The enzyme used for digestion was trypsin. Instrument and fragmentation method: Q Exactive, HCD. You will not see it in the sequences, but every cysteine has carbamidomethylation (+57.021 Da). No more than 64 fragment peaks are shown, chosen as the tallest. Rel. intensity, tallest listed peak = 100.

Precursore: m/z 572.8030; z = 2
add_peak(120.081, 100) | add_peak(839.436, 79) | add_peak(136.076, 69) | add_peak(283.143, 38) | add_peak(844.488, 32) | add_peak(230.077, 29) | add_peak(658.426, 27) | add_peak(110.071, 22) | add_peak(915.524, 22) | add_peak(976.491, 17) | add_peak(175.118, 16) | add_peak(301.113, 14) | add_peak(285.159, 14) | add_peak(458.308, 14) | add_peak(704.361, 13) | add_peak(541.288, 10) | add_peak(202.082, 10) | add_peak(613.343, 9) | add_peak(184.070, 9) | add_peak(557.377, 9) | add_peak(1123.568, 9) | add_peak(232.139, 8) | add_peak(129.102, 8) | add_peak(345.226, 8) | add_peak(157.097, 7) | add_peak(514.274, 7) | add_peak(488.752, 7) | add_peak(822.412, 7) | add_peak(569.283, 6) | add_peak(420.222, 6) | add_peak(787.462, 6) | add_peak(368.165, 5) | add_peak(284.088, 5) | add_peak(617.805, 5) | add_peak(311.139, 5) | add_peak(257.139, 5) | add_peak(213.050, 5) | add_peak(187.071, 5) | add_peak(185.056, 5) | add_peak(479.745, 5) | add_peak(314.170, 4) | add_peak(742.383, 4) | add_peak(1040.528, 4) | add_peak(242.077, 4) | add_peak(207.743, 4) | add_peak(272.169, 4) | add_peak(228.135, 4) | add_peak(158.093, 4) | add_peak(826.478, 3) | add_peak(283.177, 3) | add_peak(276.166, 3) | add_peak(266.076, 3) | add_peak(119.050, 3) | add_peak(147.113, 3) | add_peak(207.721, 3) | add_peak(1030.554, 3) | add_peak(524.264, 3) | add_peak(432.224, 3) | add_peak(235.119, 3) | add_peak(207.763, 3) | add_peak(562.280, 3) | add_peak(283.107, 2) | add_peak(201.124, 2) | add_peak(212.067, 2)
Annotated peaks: 175.12 (y1), 232.14 (y2), 345.23 (y3), 458.31 (y4), 557.38 (y5), 658.43 (y6), 787.46 (y7), 844.49 (y8), 915.52 (y9), 1030.55 (y10), 230.08 (b2), 301.11 (b3), 158.09 (y1-NH3), 826.48 (y8-H2O), 212.07 (b2-H2O), 213.05 (b2-NH3), 283.11 (b3-H2O), 284.09 (b3-NH3), 202.08 (a2)
Peptide: NDAGETVLLGR
Confidence: 0.99
Runners-up: none
Molecular formula: C47H81N15O18
Calculated monoisotopic mass: 1143.5884 Da
Explained intensity: 29%
Cleavages seen: 10 of 10
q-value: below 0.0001
Measured neutral mass: 1143.591 Da
Residues the ladder does not order: none